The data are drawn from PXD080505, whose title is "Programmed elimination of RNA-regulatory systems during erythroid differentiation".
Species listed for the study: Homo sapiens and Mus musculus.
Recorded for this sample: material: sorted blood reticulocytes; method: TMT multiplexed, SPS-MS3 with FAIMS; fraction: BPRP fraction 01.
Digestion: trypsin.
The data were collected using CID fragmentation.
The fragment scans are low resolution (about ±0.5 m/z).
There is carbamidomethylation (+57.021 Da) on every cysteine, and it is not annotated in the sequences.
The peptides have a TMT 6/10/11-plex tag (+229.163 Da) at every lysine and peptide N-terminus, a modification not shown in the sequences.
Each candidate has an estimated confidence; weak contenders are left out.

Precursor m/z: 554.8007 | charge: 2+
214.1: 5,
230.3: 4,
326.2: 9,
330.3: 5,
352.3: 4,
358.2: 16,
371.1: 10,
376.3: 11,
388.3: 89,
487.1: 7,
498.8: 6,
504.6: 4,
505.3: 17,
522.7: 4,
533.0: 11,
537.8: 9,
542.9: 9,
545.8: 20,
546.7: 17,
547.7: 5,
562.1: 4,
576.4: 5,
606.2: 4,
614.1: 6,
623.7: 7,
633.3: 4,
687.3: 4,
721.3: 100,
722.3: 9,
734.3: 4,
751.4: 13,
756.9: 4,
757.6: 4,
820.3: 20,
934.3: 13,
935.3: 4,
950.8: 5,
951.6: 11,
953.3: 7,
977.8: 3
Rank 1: QFTDVNR
Assignment confidence: good, 95%
Modified residues: only the fixed ones
Formula: C45[13C]4H78N13[15N]O15
Precursor error: -0.6 ppm
Matched intensity: 69%
Bonds covered: 6 of 6
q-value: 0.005
Observed mass: 1107.587 Da
Annotated peaks:
330.3 → a1
358.2 → b1
371.1 → y3-17
376.3 → y6^2
388.3 → y3
487.1 → b2-18
505.3 → b2
545.8 → prec-18^2
606.2 → b3
721.3 → b4
722.3 → b4+i
734.3 → y6-17
751.4 → y6
820.3 → b5
934.3 → b6
935.3 → b6+i